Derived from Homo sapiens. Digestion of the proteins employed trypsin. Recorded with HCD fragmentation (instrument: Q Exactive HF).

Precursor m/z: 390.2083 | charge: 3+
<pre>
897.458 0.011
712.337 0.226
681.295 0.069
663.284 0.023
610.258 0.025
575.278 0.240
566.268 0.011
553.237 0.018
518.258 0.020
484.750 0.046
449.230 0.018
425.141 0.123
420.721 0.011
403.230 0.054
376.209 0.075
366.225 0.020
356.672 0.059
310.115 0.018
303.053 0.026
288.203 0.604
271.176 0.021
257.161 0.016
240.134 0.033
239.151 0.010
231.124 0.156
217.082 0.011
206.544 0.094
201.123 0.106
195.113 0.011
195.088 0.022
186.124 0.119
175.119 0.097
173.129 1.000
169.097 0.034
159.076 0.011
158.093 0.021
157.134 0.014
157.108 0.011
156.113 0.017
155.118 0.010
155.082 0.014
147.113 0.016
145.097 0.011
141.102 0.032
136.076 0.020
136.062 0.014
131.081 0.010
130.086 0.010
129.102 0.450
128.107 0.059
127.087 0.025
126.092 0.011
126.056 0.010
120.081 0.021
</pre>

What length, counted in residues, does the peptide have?
The peptide is 11 residues long.

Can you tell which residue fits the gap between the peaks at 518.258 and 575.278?
The difference is 57.020, which corresponds to glycine (G), residue mass 57.021.

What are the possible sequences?
SLAGKHGDDLR
Confidence: secure

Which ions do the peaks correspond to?
157.108 y1-H2O, 158.093 y1-NH3, 173.129 a2, 175.119 y1, 186.124 int. GK, 195.088 int. HG, 201.123 b2, 257.161 int. AGK, 271.176 y2-NH3, 288.203 y2, 310.115 int. HGD, 356.672 y6^2, 403.230 y3, 420.721 y7^2, 425.141 int. HGDD, 449.230 y8^2, 484.750 y9^2, 518.258 y4, 575.278 y5, 712.337 y6, 897.458 y8

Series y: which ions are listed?
y1, y2, y3, y4, y5, y6, y7, y8 and y9.

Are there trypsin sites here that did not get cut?
Missed sites: 1, after K5.

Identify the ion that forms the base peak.
Identity of m/z 173.129: a2 - the first 2 residues (SL), charge 1+, minus CO.

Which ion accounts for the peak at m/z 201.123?
Ion b2 is the peak at m/z 201.123: the first 2 residues (SL), charge 1+.